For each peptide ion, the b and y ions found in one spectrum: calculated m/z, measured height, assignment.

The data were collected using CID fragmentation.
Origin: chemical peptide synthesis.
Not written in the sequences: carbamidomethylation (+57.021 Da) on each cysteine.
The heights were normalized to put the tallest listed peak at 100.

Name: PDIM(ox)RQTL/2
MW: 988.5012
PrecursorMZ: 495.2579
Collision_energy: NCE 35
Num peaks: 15
213.087 40 b2
233.150 11 y2
315.157 4 b5++
326.171 15 b3
379.187 25 b6++
389.218 16 y6++
429.711 100 b7++
473.206 26 b4
517.309 18 y4
629.308 9 b5
664.345 29 y5
757.366 22 b6
777.429 42 y6
858.414 9 b7
892.456 20 y7

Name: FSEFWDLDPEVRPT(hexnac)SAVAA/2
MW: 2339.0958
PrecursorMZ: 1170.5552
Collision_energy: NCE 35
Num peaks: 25
537.793 2 y9++
697.298 5 b5
722.357 2 y6
764.896 1 y13++
812.325 4 b6
819.409 2 y7
925.409 22 b7
975.511 27 y8
988.984 100 y16++
1040.436 76 b8
1040.979 34 b16++
1053.505 4 y17++
1074.579 5 y9
1090.513 10 b17++
1097.021 6 y18++
1126.031 17 b18++
1137.489 9 b9
1266.531 7 b10
1300.674 47 y11
1365.600 30 b11
1415.701 8 y12
1521.701 16 b12
1528.785 2 y13
1643.812 13 y14
1976.960 15 y16

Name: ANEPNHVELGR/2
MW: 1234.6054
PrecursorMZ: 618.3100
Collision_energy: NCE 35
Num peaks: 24
186.087 4 b2
232.140 8 y2
287.171 1 y5++
315.130 12 b3
332.146 1 b6++
345.224 27 y3
355.701 11 y6++
412.722 5 y7++
446.201 3 b8++
461.249 88 y8++
474.267 43 y4
526.226 12 b5
531.254 2 b10++
573.336 36 y5
582.791 17 y10++
663.284 12 b6
710.394 26 y6
762.353 19 b7
824.437 10 y7
891.396 19 b8
921.490 100 y8
1004.480 9 b9
1050.533 7 y9
1061.501 4 b10

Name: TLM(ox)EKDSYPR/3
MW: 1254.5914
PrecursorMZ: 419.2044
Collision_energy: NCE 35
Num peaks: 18
136.589 2 y2++
175.119 3 y1
215.139 7 b2
272.172 9 y2
362.174 2 b3
367.673 3 b6++
383.198 4 y6++
411.189 4 b7++
435.235 3 y3
447.719 4 y7++
491.217 2 b4
492.721 6 b8++
521.237 100 y8++
522.267 44 y4
541.247 2 b9++
577.779 12 y9++
619.312 3 b5
637.294 2 y5

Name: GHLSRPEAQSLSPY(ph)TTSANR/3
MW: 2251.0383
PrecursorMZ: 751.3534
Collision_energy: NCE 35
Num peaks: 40
308.172 4 b3
360.199 3 y3
389.204 1 b7++
395.204 5 b4
447.231 3 y4
488.752 9 b9++
495.208 100 y8++
532.268 11 b10++
538.724 44 y9++
548.279 5 y5
551.305 7 b5
588.810 35 b11++
595.266 3 y10++
632.326 91 b12++
638.782 4 y11++
648.358 2 b6
649.326 6 y6
680.852 2 b13++
702.811 5 y12++
777.400 3 b7
802.367 6 b14++
802.851 5 y14++
848.437 3 b8
851.378 6 y15++
852.891 1 b15++
892.356 6 y7
903.415 2 b16++
929.428 3 y16++
946.931 1 b17++
972.944 17 y17++
976.496 7 b9
982.449 2 b18++
989.409 63 y8
1029.486 24 y18++
1039.471 1 b19++
1063.528 3 b10
1076.441 34 y9
1176.612 22 b11
1263.644 24 b12
1276.557 2 y11

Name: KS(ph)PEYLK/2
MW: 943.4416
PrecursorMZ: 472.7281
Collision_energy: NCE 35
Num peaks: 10
147.113 2 y1
260.197 3 y2
261.602 2 b4++
325.181 1 y5++
343.133 1 b5++
399.675 2 b6++
423.260 100 y3
649.356 3 y5
798.343 2 b6
816.354 2 y6

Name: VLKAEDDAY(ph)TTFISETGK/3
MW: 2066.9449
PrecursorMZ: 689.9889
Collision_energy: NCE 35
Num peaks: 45
204.134 2 y2
213.160 2 b2
217.616 3 y4++
261.132 4 y5++
305.182 5 y3
317.674 5 y6++
328.684 5 b6++
341.255 7 b3
386.198 3 b7++
391.208 12 y7++
412.292 4 b4
421.716 3 b8++
434.225 18 y4
441.732 8 y8++
492.256 6 y9++
521.257 75 y5
541.334 10 b5
543.231 27 b9++
593.755 25 b10++
613.771 16 y10++
634.341 100 y6
644.279 30 b11++
649.289 23 y11++
656.361 17 b6
706.803 5 y12++
717.813 66 b12++
764.316 3 y13++
771.388 10 b7
774.355 44 b13++
781.409 69 y7
817.871 38 b14++
828.837 5 y14++
842.425 10 b8
864.356 10 y15++
882.457 27 y8
928.404 21 y16++
932.916 10 b16++
961.427 9 b17++
983.504 25 y9
984.946 9 y17++
1085.455 9 b9
1186.503 5 b10
1226.534 2 y10
1287.550 7 b11
1434.619 7 b12